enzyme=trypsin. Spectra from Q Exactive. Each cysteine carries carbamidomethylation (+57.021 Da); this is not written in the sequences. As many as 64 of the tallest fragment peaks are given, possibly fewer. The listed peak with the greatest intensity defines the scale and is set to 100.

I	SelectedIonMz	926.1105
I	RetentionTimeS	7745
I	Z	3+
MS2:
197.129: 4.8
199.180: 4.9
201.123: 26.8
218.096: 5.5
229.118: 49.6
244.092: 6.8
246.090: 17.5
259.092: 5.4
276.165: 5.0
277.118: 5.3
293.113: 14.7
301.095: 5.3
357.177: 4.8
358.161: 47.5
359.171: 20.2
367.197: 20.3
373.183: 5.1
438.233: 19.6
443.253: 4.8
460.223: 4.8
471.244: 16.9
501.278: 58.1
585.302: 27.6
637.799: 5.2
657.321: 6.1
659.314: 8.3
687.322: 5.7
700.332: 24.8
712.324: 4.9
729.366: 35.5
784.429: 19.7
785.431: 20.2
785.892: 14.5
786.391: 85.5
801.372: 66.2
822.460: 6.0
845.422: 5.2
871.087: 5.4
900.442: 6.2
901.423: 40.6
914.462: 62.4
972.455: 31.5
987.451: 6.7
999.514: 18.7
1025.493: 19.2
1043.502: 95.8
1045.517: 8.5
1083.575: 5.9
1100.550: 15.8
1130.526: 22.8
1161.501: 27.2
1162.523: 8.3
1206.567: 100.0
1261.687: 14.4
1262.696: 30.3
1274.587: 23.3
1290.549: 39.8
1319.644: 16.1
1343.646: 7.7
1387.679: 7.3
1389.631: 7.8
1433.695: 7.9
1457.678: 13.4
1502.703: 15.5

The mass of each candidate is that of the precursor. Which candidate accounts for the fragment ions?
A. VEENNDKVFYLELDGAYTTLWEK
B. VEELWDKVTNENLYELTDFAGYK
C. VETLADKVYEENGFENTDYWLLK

VEELWDKVTNENLYELTDFAGYK, labeled B. The b and y ion matches total 2 for A, 20 for B and 2 for C.

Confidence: very likely
Fragment assignments: y10 1206.567 | y9 1043.502 | y7 801.372 | y8 914.462 | b2 229.118 | b3 358.161 | y5 585.302 | a2 201.123 | y6 700.332 | y3 367.197 | y4 438.233 | y9-H2O 1025.493 | b8 999.514 | b4 471.244 | y11 1319.644 | b9 1100.550 | internal-YE 293.113 | b13 2+ 785.892 | b12 1457.678 | y12 1433.695 | b11 1343.646 | internal-NE 244.092 | b7 900.442 | b5 657.321 | internal-EE 259.092 | internal-ENL 357.177